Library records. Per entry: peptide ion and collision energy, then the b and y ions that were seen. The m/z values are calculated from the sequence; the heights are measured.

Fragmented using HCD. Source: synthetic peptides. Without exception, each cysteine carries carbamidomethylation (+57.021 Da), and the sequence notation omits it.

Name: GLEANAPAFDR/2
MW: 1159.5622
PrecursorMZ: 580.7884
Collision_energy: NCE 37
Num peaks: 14
171.113 46 b2
175.119 36 y1
290.146 6 y2
300.155 14 b3
303.156 7 y5^2+
371.193 2 b4
437.214 7 y3
508.251 10 y4
556.273 2 b6
605.304 100 y5
676.341 32 y6
790.384 42 y7
861.421 42 y8
990.464 17 y9

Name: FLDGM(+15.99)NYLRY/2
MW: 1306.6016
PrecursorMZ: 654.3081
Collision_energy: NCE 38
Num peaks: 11
182.081 8 y1
261.160 62 b2
338.182 96 y2
376.187 17 b3
451.266 96 y3
614.330 62 y4
728.373 100 y5
875.408 12 y6
932.429 58 y7
1047.456 96 y8
1160.541 12 y9

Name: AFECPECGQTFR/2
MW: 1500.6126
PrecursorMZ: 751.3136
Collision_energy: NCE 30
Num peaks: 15
175.119 4 y1
219.113 29 b2
322.187 3 y2
348.155 12 b3
423.235 5 y3
497.724 23 y8^2+
508.186 4 b4
551.294 1 y4
577.740 20 y9^2+
608.315 10 y5
768.346 16 y6
897.388 7 y7
994.441 100 y8
1154.472 22 y9
1283.514 10 y10